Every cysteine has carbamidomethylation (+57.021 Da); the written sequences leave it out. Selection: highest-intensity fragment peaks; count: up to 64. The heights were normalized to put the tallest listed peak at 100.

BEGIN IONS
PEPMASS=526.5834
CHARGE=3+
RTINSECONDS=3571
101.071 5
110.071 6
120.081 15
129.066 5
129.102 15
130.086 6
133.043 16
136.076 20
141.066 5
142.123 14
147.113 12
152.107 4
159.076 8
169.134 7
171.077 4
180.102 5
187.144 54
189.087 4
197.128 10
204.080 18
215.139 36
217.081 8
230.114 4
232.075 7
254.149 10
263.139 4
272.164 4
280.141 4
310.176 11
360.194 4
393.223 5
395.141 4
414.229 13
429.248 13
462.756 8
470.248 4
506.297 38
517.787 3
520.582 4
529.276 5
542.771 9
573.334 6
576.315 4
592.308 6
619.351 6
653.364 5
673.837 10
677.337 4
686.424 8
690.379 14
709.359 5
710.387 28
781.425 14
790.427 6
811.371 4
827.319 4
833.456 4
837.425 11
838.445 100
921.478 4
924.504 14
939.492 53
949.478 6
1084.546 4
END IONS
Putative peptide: CAYVCPHASIRPF (98%)
Molecular formula: C70H104N20O18S2
Calculated monoisotopic mass: 1576.7279 Da
Mass error: +0.3 ppm
Bond coverage: 8 of 12
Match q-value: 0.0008
Measured neutral mass: 1576.728 Da
Stretches of unproven order: H7-A8, S9-R11, P12-F13
Identified fragments: imm(H) at 110.07, imm(F) at 120.08, a1 at 133.04, imm(Y) at 136.08, a2 at 204.08, b2 at 232.08, y2 at 263.14, b3 at 395.14, y7^2 at 414.23, y8^2 at 462.76, precursor-H2O^3 at 520.58, y9^2 at 542.77, y10^2 at 592.31, y5 at 619.35, y11^2 at 673.84, y12^2 at 709.36, y8 at 924.50

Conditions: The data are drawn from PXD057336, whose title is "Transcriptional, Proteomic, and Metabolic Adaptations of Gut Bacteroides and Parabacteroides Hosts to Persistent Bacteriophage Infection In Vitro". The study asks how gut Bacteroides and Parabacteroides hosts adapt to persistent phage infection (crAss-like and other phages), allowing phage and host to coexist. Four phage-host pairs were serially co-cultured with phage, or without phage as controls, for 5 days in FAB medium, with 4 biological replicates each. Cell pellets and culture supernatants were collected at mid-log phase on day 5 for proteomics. The digestion used trypsin. The instrument in this experiment was Orbitrap Exploris 480; ions were fragmented by HCD.